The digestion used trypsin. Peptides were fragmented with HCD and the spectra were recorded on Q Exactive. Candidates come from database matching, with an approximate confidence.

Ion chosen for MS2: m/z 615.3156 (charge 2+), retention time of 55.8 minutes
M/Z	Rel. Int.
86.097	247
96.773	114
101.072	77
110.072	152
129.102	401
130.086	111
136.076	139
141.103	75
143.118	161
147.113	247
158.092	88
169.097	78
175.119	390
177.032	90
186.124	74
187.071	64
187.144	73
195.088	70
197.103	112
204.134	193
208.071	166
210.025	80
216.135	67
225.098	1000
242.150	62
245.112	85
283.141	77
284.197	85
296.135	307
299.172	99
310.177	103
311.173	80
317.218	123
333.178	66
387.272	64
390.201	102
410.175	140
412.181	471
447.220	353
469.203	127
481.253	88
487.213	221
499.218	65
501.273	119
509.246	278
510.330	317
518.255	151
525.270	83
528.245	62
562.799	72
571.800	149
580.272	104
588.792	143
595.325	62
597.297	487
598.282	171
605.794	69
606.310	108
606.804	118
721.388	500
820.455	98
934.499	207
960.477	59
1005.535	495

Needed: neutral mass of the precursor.
Mass (neutral) 1228.617 Da, computed as (m/z − 1.00728) × 2.

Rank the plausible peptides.
SHANVPVNTYK, 99%

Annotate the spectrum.
H immonium 110.072; y1-H2O 129.102; y1-NH3 130.086; Y immonium 136.076; y1 147.113; a2 197.103; b2 225.098; b3 296.135; y2 310.177; int(NVP) 311.173; b4 410.175; a5 481.253; b5 509.246; y4 525.270; y10-H2O++ 562.799; y10++ 571.800; precursor-NH3++ 606.804; y6 721.388; y7 820.455; y8 934.499; y9 1005.535

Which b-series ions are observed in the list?
b2, b3, b4 and b5.

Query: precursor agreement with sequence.
Since the calculated m/z is 615.3173, the error works out to -2.8 ppm.

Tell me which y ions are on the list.
y1, y2, y4, y6, y7, y8, y9 and y10.

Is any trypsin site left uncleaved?
It has none.